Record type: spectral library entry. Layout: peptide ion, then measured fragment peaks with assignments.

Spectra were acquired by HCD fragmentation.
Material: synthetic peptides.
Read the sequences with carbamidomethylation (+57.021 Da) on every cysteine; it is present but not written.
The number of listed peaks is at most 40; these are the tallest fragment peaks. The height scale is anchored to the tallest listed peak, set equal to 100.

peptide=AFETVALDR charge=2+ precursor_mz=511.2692
120.081 26 immonium F
175.119 9 y1
191.118 100 a2
213.087 3 int. ET-H2O
219.113 66 b2
231.097 4 int. ET
249.123 3 int. FE-CO
266.150 2
277.118 7 int. FE
287.172 3 y5 2+
290.146 12 y2
294.144 3
312.155 4
348.155 14 b3
360.155 3 int. FET-H2O
378.165 3 int. FET
383.193 6
384.204 4
393.211 3 y7-H2O 2+
401.211 2
402.213 3 y7 2+
403.231 20 y3
404.180 2
431.191 12 b4-H2O
449.202 10 b4
466.745 11 y8-H2O 2+
474.267 78 y4
475.750 4 y8 2+
480.744 3
493.258 2
502.265 20 p-H2O 2+
520.278 3 a5
530.261 10 b5-H2O
548.273 3 b5
573.336 39 y5
601.300 2 b6-H2O
674.383 78 y6
785.416 18 y7-H2O
803.426 99 y7
950.492 2 y8
Confidence in the match: 0.99